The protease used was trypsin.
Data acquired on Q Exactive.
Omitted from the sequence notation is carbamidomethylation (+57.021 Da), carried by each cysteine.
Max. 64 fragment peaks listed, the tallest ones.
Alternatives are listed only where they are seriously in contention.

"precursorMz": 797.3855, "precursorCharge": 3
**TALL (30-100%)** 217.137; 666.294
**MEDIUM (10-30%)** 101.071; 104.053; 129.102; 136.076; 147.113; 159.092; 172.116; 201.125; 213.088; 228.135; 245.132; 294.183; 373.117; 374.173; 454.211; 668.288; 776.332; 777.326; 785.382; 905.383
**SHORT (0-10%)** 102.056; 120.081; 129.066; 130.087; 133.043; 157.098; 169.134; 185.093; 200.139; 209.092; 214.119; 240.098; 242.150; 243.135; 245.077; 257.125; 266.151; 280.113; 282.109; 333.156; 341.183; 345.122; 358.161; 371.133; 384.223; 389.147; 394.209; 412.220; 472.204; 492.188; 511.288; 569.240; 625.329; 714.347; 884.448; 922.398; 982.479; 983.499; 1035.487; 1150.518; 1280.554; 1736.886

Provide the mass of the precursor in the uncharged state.
2389.135 Da, the result of (m/z minus 1.00728) times 3.

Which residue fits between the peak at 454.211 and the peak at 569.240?
The spacing comes out at 115.029. That corresponds to aspartate (D), residue mass 115.027.

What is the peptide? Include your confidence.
{"MLEPSVGAVNLEDIQQPDCFK": 0.99}

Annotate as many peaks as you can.
mz,ion
101.071,immonium Q
102.056,immonium E
104.053,immonium M
120.081,immonium F
129.066,internal GA
129.102,y1-H2O
130.087,y1-NH3
133.043,immonium C(cam)
147.113,y1
157.098,internal VG
185.093,internal PS
200.139,internal NL-CO
213.088,internal PD
214.119,internal VN
217.137,a2
228.135,internal NL
242.150,internal IQ
243.135,internal LE
245.077,internal ED
245.132,b2
257.125,internal QQ
294.183,y2
341.183,internal PSVG
358.161,internal LED
373.117,internal PDC
374.173,b3
412.220,internal PSVGA
454.211,y3
472.204,internal NLED
511.288,internal PSVGAV
569.240,y4
666.294,y5
714.347,b7
776.332,y6-H2O
777.326,y6-NH3
785.382,b8
884.448,b9
905.383,y7-NH3
922.398,y7
1035.487,y8
1150.518,y9

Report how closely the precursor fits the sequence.
The theoretical value, m/z 797.3837, yields a relative error of +2.2 ppm.

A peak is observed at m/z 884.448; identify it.
The signal at m/z 884.448 is annotated b9: the first 9 residues (MLEPSVGAV), charge 1+.

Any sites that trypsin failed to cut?
No, none.